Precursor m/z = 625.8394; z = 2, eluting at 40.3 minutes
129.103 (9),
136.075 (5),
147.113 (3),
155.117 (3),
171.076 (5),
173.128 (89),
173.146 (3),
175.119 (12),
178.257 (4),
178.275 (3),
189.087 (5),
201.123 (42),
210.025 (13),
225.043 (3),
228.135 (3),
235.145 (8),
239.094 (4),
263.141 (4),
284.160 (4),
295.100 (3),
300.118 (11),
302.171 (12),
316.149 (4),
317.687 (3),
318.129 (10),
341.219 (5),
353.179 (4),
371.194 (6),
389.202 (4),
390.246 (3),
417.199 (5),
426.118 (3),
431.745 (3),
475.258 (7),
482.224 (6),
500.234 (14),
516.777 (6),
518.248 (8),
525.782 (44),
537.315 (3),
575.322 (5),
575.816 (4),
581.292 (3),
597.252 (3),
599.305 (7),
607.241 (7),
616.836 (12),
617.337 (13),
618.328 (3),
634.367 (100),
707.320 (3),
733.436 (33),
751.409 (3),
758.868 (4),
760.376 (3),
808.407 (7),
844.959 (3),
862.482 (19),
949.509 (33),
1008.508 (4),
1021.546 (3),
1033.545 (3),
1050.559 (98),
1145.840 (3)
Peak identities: y5 = 634.367; y9 = 1050.559; a2 = 173.128; y9²⁺ = 525.782; b2 = 201.123; y6 = 733.436; y8 = 949.509; y7 = 862.482; b5-H2O = 500.234; p-H2O²⁺ isotope = 617.337; p-H2O²⁺ = 616.836; y1 = 175.119; b3 = 302.171; internal TSE-H2O = 300.118; internal TSE = 318.129; b5 = 518.248; b6-H2O = 599.305; y8²⁺ = 475.258; y9-H2O²⁺ = 516.777; b4-H2O = 371.194; internal VTSE = 417.199; internal TS-H2O = 171.076; internal TS = 189.087; y10²⁺ = 575.322; internal SEV = 316.149; b3-H2O = 284.160; b4 = 389.202; y7²⁺ = 431.745; y5²⁺ = 317.687; y4 = 537.315; y3 = 390.246
Rank 1: TVTSEVPFSKR (very high, 99%)
Modified residues: none | Monoisotopic mass: 1249.6667 Da | Error: -1.9 ppm | Backbone bonds with an ion: 9 of 10 | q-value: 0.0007 | Protein match: Large ribosomal subunit protein eL22 (Rpl22, P67984) | Position in protein: 71-81 | Protein's organism: Mus musculus | Order taken from the database: S9-K10

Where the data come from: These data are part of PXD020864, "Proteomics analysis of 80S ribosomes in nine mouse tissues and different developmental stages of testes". organism=Mus musculus. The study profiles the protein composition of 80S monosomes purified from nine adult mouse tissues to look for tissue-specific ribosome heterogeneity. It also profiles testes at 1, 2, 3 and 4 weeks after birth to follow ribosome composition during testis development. Sample conditions: material: kidney; time: adult; extract: 80S ribosome (monosome) proteins. The protease here was trypsin. Peptides were fragmented with HCD and the spectra were recorded on Orbitrap Fusion Lumos.